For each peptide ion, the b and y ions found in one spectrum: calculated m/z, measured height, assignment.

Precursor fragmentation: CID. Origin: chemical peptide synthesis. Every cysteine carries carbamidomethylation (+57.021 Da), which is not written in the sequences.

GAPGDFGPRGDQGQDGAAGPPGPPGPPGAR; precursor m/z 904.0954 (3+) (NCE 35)
374.709;125 = y8 2+
451.746;42 = y10 2+
456.720;42 = b10 2+
497.283;125 = y5
500.272;708 = y11 2+
528.783;458 = y12 2+
545.235;83 = b6
554.305;125 = y6
564.301;167 = y13 2+
578.263;42 = b12 2+
602.257;42 = b7
606.773;42 = b13 2+
628.331;125 = y15 2+
651.357;208 = y7
670.803;83 = b14 2+
685.844;208 = y16 2+
699.310;42 = b8
728.316;208 = b15 2+
748.410;416 = y8
749.873;208 = y17 2+
756.827;125 = b16 2+
778.384;208 = y18 2+
792.345;416 = b17 2+
805.432;333 = y9
827.864;791 = b18 2+
842.414;500 = y19 2+
855.411;333 = b9
856.375;999 = b19 2+
953.427;83 = b21 2+
981.938;208 = b22 2+
999.537;916 = y11
1006.488;83 = y22 2+
1027.459;208 = b11
1030.464;83 = b23 2+
1055.015;125 = y23 2+
1056.558;874 = y12
1078.991;83 = b24 2+
1083.525;291 = y24 2+
1107.502;125 = b25 2+
1127.596;458 = y13
1155.518;83 = b12
1157.060;416 = y25 2+
1198.633;83 = y14
1204.554;42 = b27 2+
1212.539;83 = b13
1214.573;125 = y26 2+
1233.065;42 = b28 2+
1243.084;125 = y27 2+
1255.654;250 = y15
1268.584;208 = b29 2+
1291.610;83 = y28 2+
1370.681;42 = y16
1583.683;83 = b17
1654.720;83 = b18
1711.742;167 = b19

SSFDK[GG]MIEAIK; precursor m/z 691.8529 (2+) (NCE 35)
260.197;60 = y2
331.234;180 = y3
437.167;70 = b4
460.277;390 = y4
473.773;100 = y7 2+
531.287;110 = y8 2+
562.258;30 = b9 2+
573.361;220 = y5
604.821;999 = y9 2+
618.800;10 = b10 2+
648.337;110 = y10 2+
679.305;100 = b5
704.401;310 = y6
810.345;110 = b6
923.429;230 = b7
946.539;250 = y7
1052.472;160 = b8
1061.566;230 = y8
1123.509;120 = b9
1208.634;40 = y9
1236.593;390 = b10

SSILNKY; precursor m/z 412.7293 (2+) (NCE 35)
175.071;250 = b2
182.081;470 = y1
269.155;10 = y4 2+
288.155;220 = b3
310.176;60 = y2
322.192;40 = b6 2+
325.697;390 = y5 2+
369.213;30 = y6 2+
401.239;210 = b4
424.219;450 = y3
515.282;80 = b5
537.303;999 = y4
643.377;380 = b6
650.387;699 = y5
737.419;30 = y6